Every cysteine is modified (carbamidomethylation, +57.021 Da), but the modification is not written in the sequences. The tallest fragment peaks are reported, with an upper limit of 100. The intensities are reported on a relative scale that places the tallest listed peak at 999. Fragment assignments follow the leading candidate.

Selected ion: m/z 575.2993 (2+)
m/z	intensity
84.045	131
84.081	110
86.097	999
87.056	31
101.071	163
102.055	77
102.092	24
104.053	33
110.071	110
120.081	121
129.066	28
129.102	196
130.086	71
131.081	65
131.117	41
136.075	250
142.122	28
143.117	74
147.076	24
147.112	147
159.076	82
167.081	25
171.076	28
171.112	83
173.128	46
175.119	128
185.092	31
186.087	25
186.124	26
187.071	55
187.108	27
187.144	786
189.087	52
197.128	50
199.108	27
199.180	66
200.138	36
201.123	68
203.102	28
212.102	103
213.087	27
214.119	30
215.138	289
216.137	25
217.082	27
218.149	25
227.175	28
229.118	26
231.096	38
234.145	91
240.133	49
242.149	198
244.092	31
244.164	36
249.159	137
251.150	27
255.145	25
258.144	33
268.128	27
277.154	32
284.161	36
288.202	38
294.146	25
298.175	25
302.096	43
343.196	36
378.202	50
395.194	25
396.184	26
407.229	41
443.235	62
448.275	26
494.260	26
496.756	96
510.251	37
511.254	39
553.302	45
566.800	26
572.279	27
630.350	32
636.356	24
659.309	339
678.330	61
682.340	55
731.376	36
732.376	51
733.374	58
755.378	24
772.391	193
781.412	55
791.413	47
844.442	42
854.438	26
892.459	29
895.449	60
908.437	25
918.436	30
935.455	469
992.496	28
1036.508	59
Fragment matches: y1 175.119, y4 443.235, y5 572.279, y6 659.309, y7 772.391, y8 935.455, b2 215.138, b3 378.202, y2-NH3 255.145, y8-NH3 918.436, b2-H2O 197.128, a2 187.144, IS-CO internal 173.128, SE-CO internal 189.087, IS internal 201.123, SE internal 217.082, EN internal 244.092, IY-CO internal 249.159, IY internal 277.154, Imm-E-H2O 84.045, Imm-L/I 86.097, Imm-N 87.056, Imm-E 102.055, Imm-Y 136.075
Proposed peptides:
  TIYISENGPR: 99%
Mods: none
Mass error: +1.3 ppm
Explained intensity: 53%
Bonds covered: 6 of 9
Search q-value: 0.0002
Source protein: Hyaluronan and proteoglycan link protein 1 (hapln1b, E7FBW8)
Taxon: Danio rerio
Precursor neutral mass: 1148.584 Da
Stretches of unproven order: T1-I2, N7-P9

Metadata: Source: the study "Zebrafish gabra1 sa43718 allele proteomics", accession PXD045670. Derived from Danio rerio. Sample details: material: whole brain homogenate. enzyme=trypsin. These spectra were measured on Q Exactive.